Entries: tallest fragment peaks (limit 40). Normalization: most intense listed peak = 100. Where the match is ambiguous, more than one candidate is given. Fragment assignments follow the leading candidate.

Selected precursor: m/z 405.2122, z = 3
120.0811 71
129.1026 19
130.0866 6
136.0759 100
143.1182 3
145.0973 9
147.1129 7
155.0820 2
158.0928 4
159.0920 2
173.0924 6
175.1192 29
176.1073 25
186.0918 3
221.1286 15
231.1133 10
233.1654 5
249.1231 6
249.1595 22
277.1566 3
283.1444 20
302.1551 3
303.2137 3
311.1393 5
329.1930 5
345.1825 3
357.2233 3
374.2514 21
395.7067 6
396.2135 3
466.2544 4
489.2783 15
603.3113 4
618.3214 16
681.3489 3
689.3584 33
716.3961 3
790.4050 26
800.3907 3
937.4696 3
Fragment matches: 120.0811 [imm F], 136.0759 [imm Y], 145.0973 [internal TA-CO], 155.0820 [internal TA-H2O], 158.0928 [y1-NH3], 173.0924 [internal TA], 175.1192 [y1], 221.1286 [internal FT-CO], 231.1133 [internal FT-H2O], 249.1231 [internal FT], 249.1595 [a2], 277.1566 [b2], 283.1444 [internal YF-CO], 303.2137 [y2], 311.1393 [internal YF], 345.1825 [y6++], 357.2233 [y3-NH3], 374.2514 [y3], 395.7067 [y7++], 489.2783 [y4], 618.3214 [y5], 689.3584 [y6], 790.4050 [y7], 937.4696 [y8]
Matches:
1) IYFTAEDAKR 0.99
Modified residues: none; Calculated mass: 1212.6139 Da; Matched intensity: 82%; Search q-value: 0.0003; Residues the ladder does not order: I1-Y2

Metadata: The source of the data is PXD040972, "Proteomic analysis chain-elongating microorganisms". The sample: organism: Clostridium kluyveri-dominated enrichment culture; material: cell pellet; medium: mineral medium. Proteolysis was carried out with trypsin. Mass spectrometer Q Exactive, fragmentation HCD.